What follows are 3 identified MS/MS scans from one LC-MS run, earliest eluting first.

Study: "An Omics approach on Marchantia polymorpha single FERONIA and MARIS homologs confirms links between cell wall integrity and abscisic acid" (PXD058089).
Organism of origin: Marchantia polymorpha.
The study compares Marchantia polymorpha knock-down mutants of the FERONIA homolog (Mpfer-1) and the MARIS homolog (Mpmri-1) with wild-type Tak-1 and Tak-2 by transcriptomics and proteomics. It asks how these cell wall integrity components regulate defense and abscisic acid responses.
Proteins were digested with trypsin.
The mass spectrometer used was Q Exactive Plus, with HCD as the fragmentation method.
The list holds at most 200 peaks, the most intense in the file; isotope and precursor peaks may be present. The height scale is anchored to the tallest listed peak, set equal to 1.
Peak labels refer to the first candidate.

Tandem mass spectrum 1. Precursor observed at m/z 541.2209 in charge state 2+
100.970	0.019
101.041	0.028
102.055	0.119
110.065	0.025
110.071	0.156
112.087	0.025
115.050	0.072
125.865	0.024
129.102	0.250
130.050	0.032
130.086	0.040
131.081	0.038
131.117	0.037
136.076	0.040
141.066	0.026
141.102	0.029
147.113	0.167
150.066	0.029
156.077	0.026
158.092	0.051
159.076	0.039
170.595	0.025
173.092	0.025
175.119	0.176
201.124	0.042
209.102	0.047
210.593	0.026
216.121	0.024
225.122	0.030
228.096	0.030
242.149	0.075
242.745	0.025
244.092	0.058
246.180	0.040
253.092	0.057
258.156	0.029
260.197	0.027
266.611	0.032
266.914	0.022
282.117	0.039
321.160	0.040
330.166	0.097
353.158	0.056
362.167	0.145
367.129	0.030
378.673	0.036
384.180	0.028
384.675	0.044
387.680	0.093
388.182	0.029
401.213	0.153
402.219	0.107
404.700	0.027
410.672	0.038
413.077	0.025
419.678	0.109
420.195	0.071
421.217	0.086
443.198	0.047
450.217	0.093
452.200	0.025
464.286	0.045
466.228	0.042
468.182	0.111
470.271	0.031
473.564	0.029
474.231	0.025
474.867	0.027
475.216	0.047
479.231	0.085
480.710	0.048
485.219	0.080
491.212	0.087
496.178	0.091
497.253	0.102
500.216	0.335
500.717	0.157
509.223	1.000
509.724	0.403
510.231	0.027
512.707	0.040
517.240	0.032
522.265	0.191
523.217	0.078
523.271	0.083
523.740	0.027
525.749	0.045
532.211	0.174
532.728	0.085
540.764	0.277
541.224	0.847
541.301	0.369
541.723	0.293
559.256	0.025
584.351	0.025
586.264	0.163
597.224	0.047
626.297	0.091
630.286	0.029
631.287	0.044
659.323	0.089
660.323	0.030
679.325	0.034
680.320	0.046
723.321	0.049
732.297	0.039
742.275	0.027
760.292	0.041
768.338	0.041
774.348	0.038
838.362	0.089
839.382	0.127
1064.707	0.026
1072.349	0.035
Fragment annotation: 509.223 [prec-CH4SO^2]; 541.224 [prec^2]; 509.724 [prec-CH4SO^2+i]; 541.723 [prec^2+i]; 522.265 [y4-CH4SO]; 175.119 [y1]; 532.211 [prec-H2O^2]; 586.264 [y4]; 110.071 [immonium H]; 362.167 [y5^2]; 102.055 [immonium E]; 468.182 [a5]; 419.678 [y6^2]; 330.166 [y5-CH4SO^2]; 387.680 [y6-CH4SO^2]; 496.178 [b5]; 838.362 [y6]; 659.323 [y5-CH4SO]; 421.217 [y3-CH4SO]; 523.271 [y4-CH4SO+i]; 485.219 [y3]; 115.050 [b2]; 244.092 [b3]; 353.158 [y5-H2O^2]; 158.092 [y1-NH3]; 723.321 [y5]; 480.710 [y8-CH4SO^2]; 597.224 [b6]; 760.292 [b7]; 136.076 [immonium Y]; 512.707 [y8^2]; 732.297 [a7]; 410.672 [y6-H2O^2]; 774.348 [y6-CH4SO]; 660.323 [y5-CH4SO+i]; 388.182 [y6-CH4SO^2+i]; 258.156 [y2-CH4SO]; 742.275 [b7-H2O]; 112.087 [immonium R-NH3]
Top hit: GGEDHTYM(+15.99)R
Certainty: confident, 99%
Runners-up: -
Modifications: oxidation on M8 | Calculated mass: 1080.4295 Da | Cleavages seen: 8 of 8 | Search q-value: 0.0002

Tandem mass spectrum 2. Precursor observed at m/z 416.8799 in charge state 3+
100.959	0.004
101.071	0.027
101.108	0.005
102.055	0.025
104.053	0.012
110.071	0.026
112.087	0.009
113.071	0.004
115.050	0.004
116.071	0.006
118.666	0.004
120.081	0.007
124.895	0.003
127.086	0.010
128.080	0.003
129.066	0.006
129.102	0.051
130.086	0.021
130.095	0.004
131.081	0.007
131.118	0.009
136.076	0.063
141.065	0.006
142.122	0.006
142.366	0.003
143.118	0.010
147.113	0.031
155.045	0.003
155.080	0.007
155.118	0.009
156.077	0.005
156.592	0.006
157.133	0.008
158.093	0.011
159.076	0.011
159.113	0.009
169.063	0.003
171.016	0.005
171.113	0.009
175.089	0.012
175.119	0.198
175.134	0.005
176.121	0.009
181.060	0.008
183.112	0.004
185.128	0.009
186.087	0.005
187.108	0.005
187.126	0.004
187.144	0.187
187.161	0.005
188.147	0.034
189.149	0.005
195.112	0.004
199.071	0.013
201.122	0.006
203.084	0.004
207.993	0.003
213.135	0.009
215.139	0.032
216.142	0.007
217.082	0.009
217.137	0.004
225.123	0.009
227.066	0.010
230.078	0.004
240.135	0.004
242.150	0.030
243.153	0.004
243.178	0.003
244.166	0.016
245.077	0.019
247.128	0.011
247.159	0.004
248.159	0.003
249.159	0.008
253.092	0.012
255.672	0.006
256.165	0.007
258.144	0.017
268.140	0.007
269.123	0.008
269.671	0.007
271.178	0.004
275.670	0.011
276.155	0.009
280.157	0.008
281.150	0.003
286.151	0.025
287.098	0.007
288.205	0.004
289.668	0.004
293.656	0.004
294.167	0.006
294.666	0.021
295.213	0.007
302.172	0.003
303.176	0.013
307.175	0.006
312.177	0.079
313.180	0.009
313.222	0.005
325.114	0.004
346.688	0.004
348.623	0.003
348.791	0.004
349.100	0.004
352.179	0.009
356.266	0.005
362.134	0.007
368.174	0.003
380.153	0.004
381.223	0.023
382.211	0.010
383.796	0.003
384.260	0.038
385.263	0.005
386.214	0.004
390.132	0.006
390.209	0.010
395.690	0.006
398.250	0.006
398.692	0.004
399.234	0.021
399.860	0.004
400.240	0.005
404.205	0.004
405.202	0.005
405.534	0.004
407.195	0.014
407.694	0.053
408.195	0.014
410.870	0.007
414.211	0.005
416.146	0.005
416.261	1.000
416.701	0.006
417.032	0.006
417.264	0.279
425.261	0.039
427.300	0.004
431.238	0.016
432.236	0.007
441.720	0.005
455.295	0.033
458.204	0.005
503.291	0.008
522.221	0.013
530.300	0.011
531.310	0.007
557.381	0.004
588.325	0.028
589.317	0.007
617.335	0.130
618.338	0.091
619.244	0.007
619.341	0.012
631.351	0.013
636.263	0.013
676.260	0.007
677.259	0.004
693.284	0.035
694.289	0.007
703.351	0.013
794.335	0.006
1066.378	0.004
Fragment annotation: 129.102 [y1-H2O]; 384.260 [b4]; 693.284 [y6]; 455.295 [b5]; 147.113 [y1]; 102.055 [immonium E]; 130.086 [y1-NH3]; 258.144 [y2-H2O]; 407.195 [y3]; 636.263 [y5]; 522.221 [y4]; 104.053 [immonium M]; 276.155 [y2]; 410.870 [prec-H2O^3]; 676.260 [y6-NH3]; 619.244 [y5-NH3]; 269.671 [b6-H2O^2]; 694.289 [y6+i]; 295.213 [b3-H2O]; 794.335 [y7]; 385.263 [b4+i]; 356.266 [a4]; 313.222 [b3]; 101.108 [a1]; 427.300 [a5]; 677.259 [y6-NH3+i]; 183.112 [b2-NH3]
Top hit: KALAATGNDMEK
Certainty: confident, 99%
Runners-up: -
Modifications: none | Calculated mass: 1247.6180 Da | Cleavages seen: 9 of 11 | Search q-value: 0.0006
Likely interfering peptide: TLSVQQR/2 at m/z 416.24, with 175.119 [y1]; 215.139 [b2]; 302.172 [b3]; 303.176 [y2]; 431.238 [y3]; 530.300 [y4]; 617.335 [y5]

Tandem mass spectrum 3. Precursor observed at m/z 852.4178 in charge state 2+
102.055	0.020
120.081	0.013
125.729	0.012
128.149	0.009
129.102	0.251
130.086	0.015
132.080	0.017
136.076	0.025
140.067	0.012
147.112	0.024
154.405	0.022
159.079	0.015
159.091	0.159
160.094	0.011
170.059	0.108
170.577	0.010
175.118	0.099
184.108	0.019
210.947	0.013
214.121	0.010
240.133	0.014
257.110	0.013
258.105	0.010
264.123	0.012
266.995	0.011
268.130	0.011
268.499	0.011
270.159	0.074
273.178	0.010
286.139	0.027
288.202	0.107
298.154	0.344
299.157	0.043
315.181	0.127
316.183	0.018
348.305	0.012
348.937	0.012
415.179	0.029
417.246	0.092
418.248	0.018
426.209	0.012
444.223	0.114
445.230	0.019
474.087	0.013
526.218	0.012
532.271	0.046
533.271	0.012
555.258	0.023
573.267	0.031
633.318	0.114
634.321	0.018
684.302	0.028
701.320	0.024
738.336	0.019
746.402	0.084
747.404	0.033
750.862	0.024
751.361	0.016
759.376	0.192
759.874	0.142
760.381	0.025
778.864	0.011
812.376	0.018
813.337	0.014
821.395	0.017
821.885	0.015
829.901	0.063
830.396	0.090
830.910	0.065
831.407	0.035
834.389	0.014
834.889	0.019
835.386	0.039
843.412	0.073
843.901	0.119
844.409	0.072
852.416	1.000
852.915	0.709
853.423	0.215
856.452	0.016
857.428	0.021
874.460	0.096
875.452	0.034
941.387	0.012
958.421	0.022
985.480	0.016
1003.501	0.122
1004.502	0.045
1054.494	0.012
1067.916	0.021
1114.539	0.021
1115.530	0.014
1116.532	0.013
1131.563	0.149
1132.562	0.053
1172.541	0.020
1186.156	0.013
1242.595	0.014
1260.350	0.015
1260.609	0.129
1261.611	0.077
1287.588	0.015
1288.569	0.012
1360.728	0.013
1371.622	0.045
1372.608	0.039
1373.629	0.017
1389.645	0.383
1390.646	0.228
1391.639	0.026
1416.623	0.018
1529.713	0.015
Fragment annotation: 852.416 [prec^2]; 852.915 [prec^2+i]; 1389.645 [y11]; 298.154 [b2-NH3]; 1390.646 [y11+i]; 853.423 [prec^2+2i]; 759.376 [y12^2]; 159.091 [immonium W]; 1131.563 [y9]; 759.874 [y12^2+i]; 1260.609 [y10]; 315.181 [b2]; 1003.501 [y8]; 843.901 [prec-NH3^2]; 444.223 [b3]; 633.318 [y5]; 288.202 [y2]; 175.118 [y1]; 874.460 [y7]; 417.246 [y3]; 746.402 [y6]; 1261.611 [y10+i]; 843.412 [prec-H2O^2]; 844.409 [prec-NH3^2+i]; 1132.562 [y9+i]; 532.271 [y4]; 1371.622 [y11-H2O]; 1004.502 [y8+i]; 299.157 [b2-NH3+i]; 1372.608 [y11-NH3]; 747.404 [y6+i]; 573.267 [b4]; 684.302 [b5-NH3]; 1391.639 [y11+2i]; 760.381 [y12^2+2i]; 701.320 [b5]; 750.862 [y12-NH3^2]; 555.258 [b4-H2O]; 958.421 [b7]; 1114.539 [y9-NH3]; 857.428 [y7-NH3]; 102.055 [immonium E]; 1172.541 [b9]; 445.230 [b3+i]; 634.321 [y5+i]; 418.248 [y3+i]; 1416.623 [b11]; 316.183 [b2+i]; 856.452 [y7-H2O]; 751.361 [y12-NH3^2+i]; 1529.713 [b12]; 1287.588 [b10]; 1242.595 [y10-H2O]; 813.337 [b6-NH3]; 426.209 [b3-H2O]; 941.387 [b7-NH3]; 533.271 [y4+i]; 160.094 [immonium W+i]
Top hit: WKEEQEQLTDELR
Certainty: confident, 99%
Runners-up: -
Modifications: none | Calculated mass: 1702.8162 Da | Cleavages seen: 12 of 12 | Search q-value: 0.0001